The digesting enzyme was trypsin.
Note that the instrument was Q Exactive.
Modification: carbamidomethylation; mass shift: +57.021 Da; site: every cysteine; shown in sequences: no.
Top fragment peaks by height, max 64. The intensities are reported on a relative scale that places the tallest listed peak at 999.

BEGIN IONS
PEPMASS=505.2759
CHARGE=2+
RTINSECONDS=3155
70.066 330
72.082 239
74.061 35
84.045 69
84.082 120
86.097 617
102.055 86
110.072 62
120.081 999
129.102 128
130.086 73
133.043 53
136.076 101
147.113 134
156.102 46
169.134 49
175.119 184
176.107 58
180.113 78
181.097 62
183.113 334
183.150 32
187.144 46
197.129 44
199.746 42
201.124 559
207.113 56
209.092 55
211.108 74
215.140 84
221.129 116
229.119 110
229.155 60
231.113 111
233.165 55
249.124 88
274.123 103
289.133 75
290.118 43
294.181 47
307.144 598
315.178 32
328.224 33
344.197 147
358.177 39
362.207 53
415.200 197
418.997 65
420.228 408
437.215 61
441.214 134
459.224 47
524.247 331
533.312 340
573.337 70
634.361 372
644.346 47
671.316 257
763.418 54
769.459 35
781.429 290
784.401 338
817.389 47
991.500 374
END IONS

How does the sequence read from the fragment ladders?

The precursor's neutral mass is 1008.537 Da, given m/z 505.2759 and charge 2+.

y ladder (C-terminus first), start = water + proton (19.018):
y1 147.113: +128.095 = K
y2 307.144: +160.031 = C(+57.02)
y3 420.228: +113.084 = L/I
y4 533.312: +113.084 = L/I
y5 634.361: +101.049 = T
y6 781.429: +147.068 = F
From the final y ion to the full peptide (MH+): 228.12 = perhaps D + L/I, or E + V (order unknown)

Partial sequence: [228.12]FTLLCK. L stands for leucine or isoleucine, which have the same mass.

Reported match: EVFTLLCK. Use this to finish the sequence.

EV weighs 228.111, for the gap of 228.12.
The peptide's calculated mass is 1008.531 Da.

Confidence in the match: very high
Annotation:
- 120.081: imm. F
- 86.097: imm. L/I
- 307.144: y2
- 201.124: a2
- 420.228: y3
- 634.361: y5
- 533.312: y4
- 781.429: y6
- 72.082: imm. V
- 344.197: internal-FTL-H2O
- 147.113: y1
- 129.102: y1-H2O
- 84.082: imm. K-NH3
- 221.129: internal-FT-CO
- 231.113: internal-FT-H2O
- 229.119: b2
- 274.123: internal-LC
- 249.124: internal-FT
- 102.055: a1
- 215.140: internal-TL
- 289.133: y2-H2O
- 211.108: b2-H2O
- 130.086: y1-NH3
- 84.045: imm. E-H2O
- 763.418: y6-H2O
- 133.043: imm. C(cam)
- 362.207: internal-FTL
- 459.224: b4-H2O
- 187.144: internal-TL-CO
- 197.129: internal-TL-H2O
- 290.118: y2-NH3
- 358.177: b3-H2O
- 74.061: imm. T
- 328.224: internal-TLL
Likely co-fragmented peptide: QPLFSFDR, 2+, precursor 505.26. Ions: y1 175.119, y3 437.215, y4 524.247, y5 671.316, y6 784.401